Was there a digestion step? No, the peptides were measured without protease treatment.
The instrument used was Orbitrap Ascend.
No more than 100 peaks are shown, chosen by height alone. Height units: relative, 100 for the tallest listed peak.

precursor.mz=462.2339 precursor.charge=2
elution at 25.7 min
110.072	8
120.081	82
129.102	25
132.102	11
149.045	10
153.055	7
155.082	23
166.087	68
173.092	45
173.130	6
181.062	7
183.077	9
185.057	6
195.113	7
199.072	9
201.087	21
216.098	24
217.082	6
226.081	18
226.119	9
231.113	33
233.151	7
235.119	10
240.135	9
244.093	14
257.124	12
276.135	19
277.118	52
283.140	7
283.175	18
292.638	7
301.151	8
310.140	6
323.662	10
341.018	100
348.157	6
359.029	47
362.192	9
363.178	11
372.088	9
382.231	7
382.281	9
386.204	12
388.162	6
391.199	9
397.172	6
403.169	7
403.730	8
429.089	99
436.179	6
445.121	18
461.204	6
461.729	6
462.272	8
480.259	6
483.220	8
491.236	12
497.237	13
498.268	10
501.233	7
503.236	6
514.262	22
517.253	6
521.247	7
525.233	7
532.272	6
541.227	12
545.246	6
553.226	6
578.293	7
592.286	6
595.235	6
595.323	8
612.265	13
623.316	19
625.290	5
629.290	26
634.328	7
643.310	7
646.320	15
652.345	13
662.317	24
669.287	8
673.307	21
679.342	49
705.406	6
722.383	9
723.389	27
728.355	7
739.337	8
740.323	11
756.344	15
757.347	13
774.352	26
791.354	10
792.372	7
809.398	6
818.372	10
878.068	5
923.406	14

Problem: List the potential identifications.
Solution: EAAGPHQTL
Conf.: very high, 99%

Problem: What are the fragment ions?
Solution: 132.10: y1; 233.15: y2; 498.27: y4; 595.32: y5; 652.35: y6; 723.39: y7; 362.19: y7^2+; 201.09: b2; 792.37: b8; 480.26: y4-H2O; 578.29: y5-NH3; 634.33: y6-H2O; 183.08: b2-H2O; 545.25: b6-H2O; 673.31: b7-H2O; 774.35: b8-H2O; 173.09: a2; 110.07: imm. H